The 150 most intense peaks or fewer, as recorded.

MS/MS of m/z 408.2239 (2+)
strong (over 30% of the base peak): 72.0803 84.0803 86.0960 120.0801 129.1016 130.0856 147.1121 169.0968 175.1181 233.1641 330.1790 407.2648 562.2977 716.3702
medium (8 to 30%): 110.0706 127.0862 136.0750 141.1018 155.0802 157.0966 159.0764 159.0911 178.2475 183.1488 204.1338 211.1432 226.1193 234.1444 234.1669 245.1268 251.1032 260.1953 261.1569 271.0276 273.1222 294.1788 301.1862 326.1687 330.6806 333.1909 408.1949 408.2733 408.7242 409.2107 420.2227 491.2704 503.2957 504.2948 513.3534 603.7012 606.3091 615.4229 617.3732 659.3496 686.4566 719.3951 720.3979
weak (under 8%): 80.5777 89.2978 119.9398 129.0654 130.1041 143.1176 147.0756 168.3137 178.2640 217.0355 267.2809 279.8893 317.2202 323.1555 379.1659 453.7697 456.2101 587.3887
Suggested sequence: VGPAASWK, confident, 99%
PTMs: none
Chemical formula: C38H58N10O10
Theoretical neutral mass: 814.4337 Da
Precursor error: -0.6 ppm
Share of listed intensity explained: 38%
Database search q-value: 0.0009
Measured neutral mass: 814.433 Da
Identified fragments: 72.0803 Imm-V; 84.0803 Imm-K-NH3; 129.1016 a2; 130.0856 y1-NH3; 130.1041 a2 isotope; 147.1121 y1; 157.0966 b2; 159.0911 Imm-W; 226.1193 internal GPA; 330.1790 y6(2+); 330.6806 y6(2+) isotope; 333.1909 y2; 420.2227 y3; 562.2977 y5; 659.3496 y6; 716.3702 y7

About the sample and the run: Sample details: organism: Saccharomyces cerevisiae. Peptides were produced with trypsin as the protease. For these spectra the fragmentation method was HCD.